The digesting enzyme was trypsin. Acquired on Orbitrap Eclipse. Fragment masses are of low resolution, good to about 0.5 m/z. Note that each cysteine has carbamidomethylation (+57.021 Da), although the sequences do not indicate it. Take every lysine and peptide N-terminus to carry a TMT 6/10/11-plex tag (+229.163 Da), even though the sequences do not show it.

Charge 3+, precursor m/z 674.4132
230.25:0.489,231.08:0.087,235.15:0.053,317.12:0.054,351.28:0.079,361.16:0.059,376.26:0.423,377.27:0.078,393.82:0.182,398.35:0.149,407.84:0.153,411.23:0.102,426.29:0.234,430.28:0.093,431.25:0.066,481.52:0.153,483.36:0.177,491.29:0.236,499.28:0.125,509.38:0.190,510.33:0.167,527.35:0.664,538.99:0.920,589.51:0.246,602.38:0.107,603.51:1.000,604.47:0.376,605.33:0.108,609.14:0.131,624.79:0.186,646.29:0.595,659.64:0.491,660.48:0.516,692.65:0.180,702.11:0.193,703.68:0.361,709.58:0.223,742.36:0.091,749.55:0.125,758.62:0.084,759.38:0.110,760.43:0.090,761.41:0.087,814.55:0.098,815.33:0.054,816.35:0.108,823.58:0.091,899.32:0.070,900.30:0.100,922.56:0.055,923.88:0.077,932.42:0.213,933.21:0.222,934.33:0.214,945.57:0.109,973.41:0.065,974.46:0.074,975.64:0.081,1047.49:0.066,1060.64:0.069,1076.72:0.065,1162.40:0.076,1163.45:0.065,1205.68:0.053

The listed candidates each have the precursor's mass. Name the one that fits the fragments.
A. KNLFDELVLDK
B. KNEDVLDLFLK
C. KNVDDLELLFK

The answer is A.

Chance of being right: 0.99
What each peak is: 351.28 = b2 2+, 376.26 = y1, 377.27 = y1 13C, 407.84 = b3 2+, 481.52 = b4 2+, 491.29 = y2, 538.99 = b5 2+, 603.51 = b6 2+, 659.64 = b7 2+, 703.68 = y4, 814.55 = b3, 823.58 = b10 2+, 945.57 = y6, 1060.64 = y7, 1076.72 = b5, 1205.68 = b6